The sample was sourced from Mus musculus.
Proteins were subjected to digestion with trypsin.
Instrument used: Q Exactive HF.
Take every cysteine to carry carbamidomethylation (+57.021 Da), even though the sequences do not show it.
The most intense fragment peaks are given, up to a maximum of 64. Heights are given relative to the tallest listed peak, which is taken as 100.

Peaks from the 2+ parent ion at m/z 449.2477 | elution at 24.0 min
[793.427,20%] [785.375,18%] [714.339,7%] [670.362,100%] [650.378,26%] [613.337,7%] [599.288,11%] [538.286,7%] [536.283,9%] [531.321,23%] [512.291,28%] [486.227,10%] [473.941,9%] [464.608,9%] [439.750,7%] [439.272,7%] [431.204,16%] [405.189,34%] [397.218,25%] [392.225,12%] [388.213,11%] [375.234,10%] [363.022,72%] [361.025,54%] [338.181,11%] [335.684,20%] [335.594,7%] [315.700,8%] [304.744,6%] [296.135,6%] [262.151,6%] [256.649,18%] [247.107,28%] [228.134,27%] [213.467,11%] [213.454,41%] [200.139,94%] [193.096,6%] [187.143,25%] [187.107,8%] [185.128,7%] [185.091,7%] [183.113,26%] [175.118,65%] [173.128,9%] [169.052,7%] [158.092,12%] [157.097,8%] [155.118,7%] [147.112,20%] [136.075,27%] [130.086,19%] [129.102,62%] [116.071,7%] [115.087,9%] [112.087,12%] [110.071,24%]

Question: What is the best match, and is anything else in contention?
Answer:
1. NLGTHLSR | 0.99

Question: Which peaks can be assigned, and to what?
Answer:
110.071,Imm-H
112.087,Imm-R-NH3
158.092,y(1)-NH3
175.118,y(1)
200.139,a(2)
228.134,b(2)
256.649,y(4)^2+
262.151,y(2)
296.135,GTH internal
335.684,y(6)^2+
338.181,HLS internal
375.234,y(3)
392.225,y(7)^2+
512.291,y(4)
613.337,y(5)
670.362,y(6)

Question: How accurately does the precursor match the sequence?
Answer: With a calculated m/z of 449.2487, the error comes to -2.2 ppm.

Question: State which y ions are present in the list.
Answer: y1, y2, y3, y4, y5, y6 and y7.

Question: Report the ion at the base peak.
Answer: It is y(6) at m/z 670.362: the last 6 residues (GTHLSR), charge 1+.

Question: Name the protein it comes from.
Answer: Arf-GAP with GTPase, ANK repeat and PH domain-containing protein 1 (Agap1, Q8BXK8), residues 653 to 660 (other genes whose proteins hold it: 1).